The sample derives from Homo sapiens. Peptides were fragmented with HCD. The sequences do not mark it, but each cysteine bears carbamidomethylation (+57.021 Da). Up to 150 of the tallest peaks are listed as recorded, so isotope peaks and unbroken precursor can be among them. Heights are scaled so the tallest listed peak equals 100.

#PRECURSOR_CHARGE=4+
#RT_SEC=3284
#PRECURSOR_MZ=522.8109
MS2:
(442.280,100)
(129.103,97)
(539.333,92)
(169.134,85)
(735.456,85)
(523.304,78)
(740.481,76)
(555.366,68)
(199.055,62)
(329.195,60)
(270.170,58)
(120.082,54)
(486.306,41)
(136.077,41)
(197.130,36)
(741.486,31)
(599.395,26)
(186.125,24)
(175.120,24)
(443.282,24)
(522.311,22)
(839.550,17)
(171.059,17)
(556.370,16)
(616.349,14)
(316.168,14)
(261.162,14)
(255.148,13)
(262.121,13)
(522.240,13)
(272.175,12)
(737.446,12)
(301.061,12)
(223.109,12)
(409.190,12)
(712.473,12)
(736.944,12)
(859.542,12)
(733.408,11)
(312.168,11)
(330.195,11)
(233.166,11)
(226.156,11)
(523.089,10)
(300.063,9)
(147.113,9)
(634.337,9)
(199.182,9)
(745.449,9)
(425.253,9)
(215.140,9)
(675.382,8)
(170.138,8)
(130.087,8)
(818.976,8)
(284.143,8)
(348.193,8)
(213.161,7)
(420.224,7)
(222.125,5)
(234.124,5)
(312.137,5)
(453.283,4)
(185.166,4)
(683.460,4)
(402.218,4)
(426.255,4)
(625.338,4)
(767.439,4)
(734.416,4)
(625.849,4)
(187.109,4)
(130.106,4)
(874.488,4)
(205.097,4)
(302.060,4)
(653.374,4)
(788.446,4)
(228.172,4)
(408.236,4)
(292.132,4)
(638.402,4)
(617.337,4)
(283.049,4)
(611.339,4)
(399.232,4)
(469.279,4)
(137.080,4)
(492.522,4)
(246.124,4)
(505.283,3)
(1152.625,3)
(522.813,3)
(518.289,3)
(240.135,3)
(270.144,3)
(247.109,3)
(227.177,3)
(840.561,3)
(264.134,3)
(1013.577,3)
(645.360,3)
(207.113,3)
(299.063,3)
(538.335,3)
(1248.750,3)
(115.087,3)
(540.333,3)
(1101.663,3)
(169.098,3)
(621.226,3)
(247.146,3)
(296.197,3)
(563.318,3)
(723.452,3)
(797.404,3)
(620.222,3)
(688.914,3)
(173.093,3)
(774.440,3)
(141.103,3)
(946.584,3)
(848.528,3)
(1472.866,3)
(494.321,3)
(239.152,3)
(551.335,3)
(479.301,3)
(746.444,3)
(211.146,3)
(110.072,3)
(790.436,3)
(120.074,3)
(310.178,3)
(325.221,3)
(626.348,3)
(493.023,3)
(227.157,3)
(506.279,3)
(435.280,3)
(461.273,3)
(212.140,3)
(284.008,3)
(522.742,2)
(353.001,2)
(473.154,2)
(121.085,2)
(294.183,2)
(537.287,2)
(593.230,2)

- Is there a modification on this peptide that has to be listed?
  No, there is none to report.

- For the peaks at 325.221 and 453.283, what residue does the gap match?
  They sit 128.062 apart, and that matches glutamine (Q) (residue mass 128.059).

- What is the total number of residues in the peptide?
  Length: 18 residues.

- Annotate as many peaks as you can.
  y1: 175.120
y2: 272.175
y3: 329.195
y4: 442.280
y5: 555.366
y6: 683.460
y7: 740.481
y8: 839.550
y13++: 736.944
b2: 197.130
b3: 325.221
b4: 453.283
b5: 616.349
b10++: 625.338
b13++: 767.439
y2-NH3: 255.148
y3-NH3: 312.168
y4-NH3: 425.253
y5-NH3: 538.335
y7-NH3: 723.452
a2: 169.134
precursor++++: 522.813
int. GK: 186.125
int. LL-CO: 199.182
int. PK: 226.156
int. LL: 227.177
int. VK: 228.172
int. FN-CO: 234.124
int. FV: 247.146
int. FN: 262.121
int. QY-CO: 264.134
int. QY: 292.132
int. FNF: 409.190
int. KQY: 420.224
int. KFNF: 537.287
int. PKFNF: 634.337
int. PKFNFV: 733.408
immonium F: 120.082
immonium Y: 136.077
immonium F isotope: 121.085
immonium Y isotope: 137.080
a2 isotope: 170.138
int. PK isotope: 227.157
y3 isotope: 330.195
y4-NH3 isotope: 426.255
y4 isotope: 443.282
y5 isotope: 556.370
int. PKFNFV isotope: 734.416
y13++ isotope: 737.446
y7 isotope: 741.486
y8 isotope: 840.561

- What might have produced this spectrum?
  PVKQYPKFNFVGKLLGPR
ID confidence: 99%

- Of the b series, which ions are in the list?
  b2, b3, b4, b5, b10 and b13.

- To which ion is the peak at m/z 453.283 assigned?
  The ion at m/z 453.283 is b4, corresponding to the first 4 residues (PVKQ), charge 1+.